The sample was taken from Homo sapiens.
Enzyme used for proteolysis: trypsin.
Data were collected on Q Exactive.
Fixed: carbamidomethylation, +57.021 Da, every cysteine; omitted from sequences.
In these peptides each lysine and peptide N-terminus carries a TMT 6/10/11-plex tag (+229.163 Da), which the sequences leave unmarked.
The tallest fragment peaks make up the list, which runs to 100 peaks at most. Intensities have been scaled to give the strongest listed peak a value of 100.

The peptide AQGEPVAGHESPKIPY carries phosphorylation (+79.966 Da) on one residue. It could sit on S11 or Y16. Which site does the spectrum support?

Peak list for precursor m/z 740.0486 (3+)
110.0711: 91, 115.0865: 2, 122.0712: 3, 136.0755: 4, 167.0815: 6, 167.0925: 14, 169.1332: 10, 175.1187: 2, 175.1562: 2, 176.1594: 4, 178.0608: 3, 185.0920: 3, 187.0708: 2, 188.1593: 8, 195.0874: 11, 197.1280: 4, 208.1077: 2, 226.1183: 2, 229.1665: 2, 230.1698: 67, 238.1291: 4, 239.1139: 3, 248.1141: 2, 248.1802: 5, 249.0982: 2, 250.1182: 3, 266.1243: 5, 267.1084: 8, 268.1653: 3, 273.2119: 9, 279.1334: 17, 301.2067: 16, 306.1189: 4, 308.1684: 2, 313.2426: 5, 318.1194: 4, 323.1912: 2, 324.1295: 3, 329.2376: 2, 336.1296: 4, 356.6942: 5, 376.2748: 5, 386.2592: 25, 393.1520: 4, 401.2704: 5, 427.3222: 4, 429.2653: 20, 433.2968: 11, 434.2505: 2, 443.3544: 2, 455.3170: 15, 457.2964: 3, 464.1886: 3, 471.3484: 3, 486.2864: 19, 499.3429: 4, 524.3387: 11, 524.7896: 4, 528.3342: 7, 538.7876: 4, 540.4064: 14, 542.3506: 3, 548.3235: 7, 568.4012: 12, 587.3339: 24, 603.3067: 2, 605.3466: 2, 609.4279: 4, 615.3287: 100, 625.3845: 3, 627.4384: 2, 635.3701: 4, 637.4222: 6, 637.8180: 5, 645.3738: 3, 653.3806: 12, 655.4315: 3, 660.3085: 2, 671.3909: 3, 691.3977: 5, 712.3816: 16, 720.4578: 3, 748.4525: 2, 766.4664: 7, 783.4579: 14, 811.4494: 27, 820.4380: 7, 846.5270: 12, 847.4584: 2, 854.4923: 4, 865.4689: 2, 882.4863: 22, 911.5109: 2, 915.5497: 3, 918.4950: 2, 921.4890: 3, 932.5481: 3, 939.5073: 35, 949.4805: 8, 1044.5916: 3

S11 is the site: AQGEPVAGHES[Phospho]PKIPY. S11, not Y16, is consistent with y2 at 279.1334 and y5 at 846.5270.

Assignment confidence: 99%
Peaks accounted for: 110.0711: imm. H, 136.0755: imm. Y, 167.0925: GH-CO internal, 169.1332: PV-CO internal, 187.0708: GE internal, 195.0874: GH internal, 197.1280: PV internal, 230.1698: tag ion, 239.1139: HE-CO internal, 249.0982: HE-H2O internal, 266.1243: AGH internal, 267.1084: HE internal, 268.1653: PVA internal, 273.2119: a1, 279.1334: y2, 301.2067: b1, 306.1189: GHE-H2O internal, 324.1295: GHE internal, 401.2704: a2, 427.3222: PK-CO internal, 429.2653: b2, 443.3544: KI-CO internal, 455.3170: PK internal, 471.3484: KI internal, 486.2864: b3, 538.7876: b9^2, 568.4012: PKI internal, 587.3339: a4, 603.3067: b10^2, 615.3287: b4, 637.8180: b11-H3PO4^2, 660.3085: y9-NH3^2, 712.3816: b5, 783.4579: a6, 811.4494: b6, 846.5270: y5, 854.4923: a7, 882.4863: b7, 911.5109: a8, 915.5497: y6-H3PO4, 921.4890: b8-H2O, 939.5073: b8, 1044.5916: y7-H3PO4